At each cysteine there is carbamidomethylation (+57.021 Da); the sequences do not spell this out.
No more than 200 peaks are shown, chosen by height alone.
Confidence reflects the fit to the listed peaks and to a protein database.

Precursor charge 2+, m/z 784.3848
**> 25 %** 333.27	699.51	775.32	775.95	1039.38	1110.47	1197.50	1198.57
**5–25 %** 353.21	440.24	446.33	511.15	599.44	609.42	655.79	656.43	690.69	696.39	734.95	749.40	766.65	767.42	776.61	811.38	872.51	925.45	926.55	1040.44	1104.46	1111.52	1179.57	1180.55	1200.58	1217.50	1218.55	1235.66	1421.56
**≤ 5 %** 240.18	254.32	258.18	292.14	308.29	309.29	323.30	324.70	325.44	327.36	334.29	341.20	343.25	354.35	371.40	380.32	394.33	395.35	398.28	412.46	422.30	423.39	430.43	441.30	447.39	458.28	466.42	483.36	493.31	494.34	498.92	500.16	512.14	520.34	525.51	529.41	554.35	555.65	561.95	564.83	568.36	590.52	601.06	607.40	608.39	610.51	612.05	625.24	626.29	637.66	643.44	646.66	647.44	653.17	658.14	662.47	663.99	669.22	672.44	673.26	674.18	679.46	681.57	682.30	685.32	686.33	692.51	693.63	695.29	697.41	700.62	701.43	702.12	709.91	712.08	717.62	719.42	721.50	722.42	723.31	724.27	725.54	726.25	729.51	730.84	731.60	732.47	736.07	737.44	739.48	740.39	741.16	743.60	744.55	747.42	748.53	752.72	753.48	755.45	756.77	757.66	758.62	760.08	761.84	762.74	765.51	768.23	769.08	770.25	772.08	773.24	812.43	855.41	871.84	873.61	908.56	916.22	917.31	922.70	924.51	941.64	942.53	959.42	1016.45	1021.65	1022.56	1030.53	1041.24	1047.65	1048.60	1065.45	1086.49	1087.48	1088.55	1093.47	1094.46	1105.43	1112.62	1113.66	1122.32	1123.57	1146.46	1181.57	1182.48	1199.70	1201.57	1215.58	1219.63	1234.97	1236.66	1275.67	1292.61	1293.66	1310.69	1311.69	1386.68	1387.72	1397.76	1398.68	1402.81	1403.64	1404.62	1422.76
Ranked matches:
1. VASISANNDSYIGEK - high, 99%
Chemical formula: C66H106N18O26 | Calculated monoisotopic mass: 1566.7526 Da | Error: +1.6 ppm | Matched intensity: 63% | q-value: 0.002 | Protein match: Chaperonin GroEL (groEL, P0C923) | Protein positions: 146-160 | Taxon: Borreliella burgdorferi | Neutral mass: 1566.755 Da | Peptide ends: one end was not made by the enzyme
Ions assigned:
m/z 240.18: b3-H2O
m/z 333.27: y3
m/z 353.21: b4-H2O
m/z 354.35: b4-H2O iso1
m/z 440.24: b5-H2O
m/z 441.30: b5-H2O iso1
m/z 446.33: y4
m/z 447.39: y4 iso1
m/z 458.28: b5
m/z 529.41: b6
m/z 599.44: y11++
m/z 609.42: y5
m/z 610.51: y5 iso1
m/z 625.24: b7-H2O
m/z 643.44: b7
m/z 655.79: y12++
m/z 696.39: y6
m/z 697.41: y6 iso1
m/z 699.51: y13++
m/z 734.95: y14++
m/z 739.48: b8-H2O
m/z 740.39: b8-NH3
m/z 775.32: precursor-H2O++
m/z 811.38: y7
m/z 812.43: y7 iso1
m/z 872.51: b9
m/z 873.61: b9 iso1
m/z 925.45: y8
m/z 926.55: y8 iso1
m/z 1039.38: y9
m/z 1040.44: y9 iso1
m/z 1093.47: y10-NH3
m/z 1094.46: y10-NH3 iso1
m/z 1104.46: b11-H2O
m/z 1110.47: y10
m/z 1111.52: y10 iso1
m/z 1179.57: y11-H2O
m/z 1180.55: y11-NH3
m/z 1181.57: y11-NH3 iso1
m/z 1197.50: y11
m/z 1198.57: y11 iso1
m/z 1217.50: b12-H2O
m/z 1235.66: b12
m/z 1236.66: b12 iso1
m/z 1310.69: y12
m/z 1311.69: y12 iso1
m/z 1397.76: y13
m/z 1398.68: y13 iso1
m/z 1403.64: b14-H2O
m/z 1404.62: b14-NH3

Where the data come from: The sample is from Borreliella burgdorferi. Sample details: run type: fraction series; strain: B31-5A4; material: cell lysate; medium: BSK-II medium; extract: glycerol gradient 10-40% fraction; fraction: fraction 7. Proteolysis: trypsin. Instrument and fragmentation method: LTQ Orbitrap Velos, CID. MS2 resolution: low (0.5 m/z tolerance).